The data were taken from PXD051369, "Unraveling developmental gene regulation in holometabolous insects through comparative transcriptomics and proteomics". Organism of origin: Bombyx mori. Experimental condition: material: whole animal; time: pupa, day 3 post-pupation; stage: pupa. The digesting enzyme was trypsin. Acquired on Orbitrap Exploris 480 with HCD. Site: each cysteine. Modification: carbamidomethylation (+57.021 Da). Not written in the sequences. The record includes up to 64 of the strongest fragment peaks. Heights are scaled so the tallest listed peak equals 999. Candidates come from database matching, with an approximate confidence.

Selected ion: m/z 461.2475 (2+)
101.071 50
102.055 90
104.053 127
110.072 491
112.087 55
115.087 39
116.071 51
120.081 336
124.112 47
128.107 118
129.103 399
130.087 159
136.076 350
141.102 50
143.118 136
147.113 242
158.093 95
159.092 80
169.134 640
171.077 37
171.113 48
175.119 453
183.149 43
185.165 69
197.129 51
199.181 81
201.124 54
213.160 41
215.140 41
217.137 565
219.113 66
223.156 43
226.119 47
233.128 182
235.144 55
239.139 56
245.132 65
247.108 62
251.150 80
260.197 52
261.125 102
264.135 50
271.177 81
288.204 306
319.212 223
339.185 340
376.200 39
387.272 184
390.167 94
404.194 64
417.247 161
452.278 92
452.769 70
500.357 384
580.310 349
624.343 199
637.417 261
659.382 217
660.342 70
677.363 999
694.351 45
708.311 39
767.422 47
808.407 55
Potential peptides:
1) IMPYEIR, confident
Formula: C42H68N10O11S; Precursor mass error: +1.6 ppm; Matched intensity: 42%; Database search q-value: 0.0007; Protein's organism: Bombyx mori; Observed mass: 920.480 Da; Order not fixed by the main ion series: none
What each peak is: 102.055 (imm E), 104.053 (imm M), 112.087 (imm R-NH3), 136.076 (imm Y), 158.093 (y1-NH3), 175.119 (y1), 217.137 (a2), 245.132 (b2), 271.177 (y2-NH3), 288.204 (y2), 339.185 (y5++), 390.167 (internal-PYE), 417.247 (y3), 580.310 (y4), 660.342 (y5-NH3), 677.363 (y5), 808.407 (y6)